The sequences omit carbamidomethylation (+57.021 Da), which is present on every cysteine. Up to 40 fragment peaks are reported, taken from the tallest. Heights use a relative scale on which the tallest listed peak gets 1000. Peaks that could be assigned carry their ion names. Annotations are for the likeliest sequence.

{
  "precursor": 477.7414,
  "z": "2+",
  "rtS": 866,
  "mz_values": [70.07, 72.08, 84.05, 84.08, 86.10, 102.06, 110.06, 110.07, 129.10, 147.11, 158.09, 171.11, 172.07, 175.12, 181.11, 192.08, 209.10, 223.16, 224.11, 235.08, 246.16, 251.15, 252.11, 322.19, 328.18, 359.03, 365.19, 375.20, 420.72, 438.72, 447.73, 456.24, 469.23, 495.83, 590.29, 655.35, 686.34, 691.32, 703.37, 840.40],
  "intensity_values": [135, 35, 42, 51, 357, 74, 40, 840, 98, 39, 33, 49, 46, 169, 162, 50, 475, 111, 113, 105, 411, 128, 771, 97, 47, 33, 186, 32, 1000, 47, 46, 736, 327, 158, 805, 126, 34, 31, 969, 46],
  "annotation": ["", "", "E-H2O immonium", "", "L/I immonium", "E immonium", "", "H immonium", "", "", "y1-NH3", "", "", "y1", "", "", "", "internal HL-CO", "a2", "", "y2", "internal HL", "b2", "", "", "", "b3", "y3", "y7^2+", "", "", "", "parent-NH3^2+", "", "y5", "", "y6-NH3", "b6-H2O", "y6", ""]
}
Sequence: [Carbamyl]-AHLNTEAR
Confidence in the match: 0.99
Mods: carbamylation on the N-terminus | Monoisotopic mass: 953.4679 Da | Precursor mass error: +0.4 ppm | Matched intensity: 71% | Cleavages seen: 6 of 7 | From protein: Autism susceptibility gene 2 protein (AUTS2, Q8WXX7) | Position in protein: 878-885 | Measured neutral mass: 953.468 Da | Order not fixed by the main ion series: N4-T5

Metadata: Origin (species): Homo sapiens. The protease here was trypsin. Which fragmentation method? HCD.